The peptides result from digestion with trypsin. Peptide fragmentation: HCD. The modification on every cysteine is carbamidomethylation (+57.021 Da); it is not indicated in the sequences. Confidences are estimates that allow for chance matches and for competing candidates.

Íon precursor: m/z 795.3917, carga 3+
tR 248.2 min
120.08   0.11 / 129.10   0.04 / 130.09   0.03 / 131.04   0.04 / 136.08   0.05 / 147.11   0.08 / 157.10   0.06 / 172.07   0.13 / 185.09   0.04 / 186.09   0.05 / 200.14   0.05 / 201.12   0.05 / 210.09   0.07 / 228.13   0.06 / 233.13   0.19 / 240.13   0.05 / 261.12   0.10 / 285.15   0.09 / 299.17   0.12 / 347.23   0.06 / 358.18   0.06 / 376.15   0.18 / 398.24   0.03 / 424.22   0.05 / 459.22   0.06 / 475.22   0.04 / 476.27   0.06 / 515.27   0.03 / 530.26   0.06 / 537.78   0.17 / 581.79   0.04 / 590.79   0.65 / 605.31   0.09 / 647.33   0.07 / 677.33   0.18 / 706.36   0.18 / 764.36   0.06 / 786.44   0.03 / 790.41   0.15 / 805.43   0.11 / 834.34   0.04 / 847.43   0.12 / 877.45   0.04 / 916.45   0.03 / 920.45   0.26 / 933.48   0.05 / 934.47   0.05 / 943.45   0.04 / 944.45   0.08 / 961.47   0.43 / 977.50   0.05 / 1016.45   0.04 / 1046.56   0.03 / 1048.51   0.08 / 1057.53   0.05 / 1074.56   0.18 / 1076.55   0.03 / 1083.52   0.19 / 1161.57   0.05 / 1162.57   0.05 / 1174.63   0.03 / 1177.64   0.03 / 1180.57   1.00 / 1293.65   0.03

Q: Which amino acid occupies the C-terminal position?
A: Lysine, written K.

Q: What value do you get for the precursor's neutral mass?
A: It comes to 2383.153 Da, via (m/z − 1.00728) × 3.

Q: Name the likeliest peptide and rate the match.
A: [Carbamyl]-SPPYTAFLGNLPYDVTEESIK
Confidence: very strong

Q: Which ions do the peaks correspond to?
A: y1 147.11; y3 347.23; y4 476.27; y5 605.31; y6 706.36; y7 805.43; y9 1083.52; y10 1180.57; y10++ 590.79; y11 1293.65; y11++ 647.33; b1 131.04; b8 920.45; y1-H2O 129.10; y1-NH3 130.09; y10-H2O 1162.57; y10-H2O++ 581.79; b2-H2O 210.09; internal GN 172.07; internal NL-CO 200.14; internal VT 201.12; internal NL 228.13; internal PY-CO 233.13; internal PY 261.12; internal LGN 285.15; internal PPY 358.18; internal PYD 376.15; internal LGNL 398.24; internal PPYT 459.22; internal PYDV 475.22; internal PPYTA 530.26; internal PPYTAF 677.33; imm(F) 120.08; imm(Y) 136.08

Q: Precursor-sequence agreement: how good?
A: -2.1 ppm, based on a calculated m/z of 795.3934.

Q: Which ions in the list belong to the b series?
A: b1 and b8.

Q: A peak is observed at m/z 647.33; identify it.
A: The peak at m/z 647.33 is y11++: the last 11 residues (LPYDVTEESIK), charge 2+.

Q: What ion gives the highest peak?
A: m/z 1180.57 represents y10, namely the last 10 residues (PYDVTEESIK), charge 1+.